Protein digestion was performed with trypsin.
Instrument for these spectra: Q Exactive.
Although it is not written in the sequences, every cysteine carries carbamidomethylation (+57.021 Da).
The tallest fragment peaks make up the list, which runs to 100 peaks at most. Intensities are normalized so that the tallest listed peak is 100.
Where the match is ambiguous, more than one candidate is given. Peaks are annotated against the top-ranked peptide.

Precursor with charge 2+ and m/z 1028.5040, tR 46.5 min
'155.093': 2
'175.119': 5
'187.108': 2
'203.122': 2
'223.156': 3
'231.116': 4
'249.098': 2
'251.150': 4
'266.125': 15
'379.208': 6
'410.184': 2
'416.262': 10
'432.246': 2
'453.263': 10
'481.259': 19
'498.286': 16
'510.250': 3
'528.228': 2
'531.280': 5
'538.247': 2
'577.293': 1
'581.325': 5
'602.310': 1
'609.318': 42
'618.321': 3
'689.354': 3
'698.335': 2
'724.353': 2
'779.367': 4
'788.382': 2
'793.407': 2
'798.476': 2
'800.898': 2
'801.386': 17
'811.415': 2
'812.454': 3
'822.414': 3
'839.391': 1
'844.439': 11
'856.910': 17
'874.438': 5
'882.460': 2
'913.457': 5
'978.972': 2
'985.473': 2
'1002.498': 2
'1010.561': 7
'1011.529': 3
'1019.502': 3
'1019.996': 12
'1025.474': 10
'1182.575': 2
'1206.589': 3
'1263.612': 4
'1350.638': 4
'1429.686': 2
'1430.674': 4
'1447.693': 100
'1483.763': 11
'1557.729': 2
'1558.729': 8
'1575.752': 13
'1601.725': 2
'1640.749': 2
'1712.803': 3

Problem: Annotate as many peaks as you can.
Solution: 175.119 is y1, 416.262 is y3, 618.321 is y5, 689.354 is y6, 874.438 is y8, 1002.498 is y9, 1206.589 is y11, 1263.612 is y12, 1350.638 is y13, 1447.693 is y14, 724.353 is y14(2+), 1575.752 is y15, 788.382 is y15(2+), 1712.803 is y16, 856.910 is y16(2+), 913.457 is y17(2+), 978.972 is y18(2+), 231.116 is b2, 481.259 is b4, 609.318 is b5, 793.407 is b7, 1182.575 is b11, 1640.749 is b16, 985.473 is y9-17, 1429.686 is y14-18, 1430.674 is y14-17, 1557.729 is y15-18, 1558.729 is y15-17, 779.367 is y15-18(2+), 203.122 is a2, 453.263 is a4, 581.325 is a5, 1019.502 is parent-18(2+), 1019.996 is parent-17(2+), 223.156 is int LH-28, 251.150 is int LH, 266.125 is int HQ, 379.208 is int LHQ, 510.250 is int MLHQ

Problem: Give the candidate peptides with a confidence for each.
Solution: VMLHQPSGGFQGQASDIQR
Reliability: 99%

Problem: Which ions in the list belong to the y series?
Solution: y1, y3, y5, y6, y8, y9, y11, y12, y13, y14, y15, y16, y17 and y18.

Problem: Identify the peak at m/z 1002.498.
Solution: m/z 1002.498 is identified as y9, representing the last 9 residues (QGQASDIQR), charge 1+.

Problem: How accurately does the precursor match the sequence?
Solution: Theoretical m/z = 1028.5051, thus error = -1.0 ppm.

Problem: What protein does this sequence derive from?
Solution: ATP-dependent Clp protease proteolytic subunit (clpP, A0A9W6GSI5, Methylocystis echinoides), residues 129 to 147; the same sequence is also encoded elsewhere (other genes: 1).